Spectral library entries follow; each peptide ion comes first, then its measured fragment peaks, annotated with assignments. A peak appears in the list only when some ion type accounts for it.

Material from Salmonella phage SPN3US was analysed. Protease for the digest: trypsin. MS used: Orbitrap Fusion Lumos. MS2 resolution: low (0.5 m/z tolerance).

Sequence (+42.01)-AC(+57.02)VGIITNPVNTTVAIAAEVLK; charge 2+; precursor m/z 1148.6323
147.14	9	y1
246.14	10	a2
256.05	14	b2-H2O
260.15	11	y2
274.08	25	b2
345.18	13	a3
373.14	33	b3
412.16	22	b4-H2O
430.22	100	b4
431.26	16	b4 13C
515.22	27	a5
543.21	71	b5
544.12	11	b5 13C
559.33	12	y5
615.44	10	y12++
630.40	33	y6
656.32	18	b6
739.41	14	b7-H2O
814.56	22	y8
913.53	12	y9
1115.56	9	y11
1229.78	16	y12
1425.80	35	y14
1539.80	11	y15
Confidence in the match: 0.90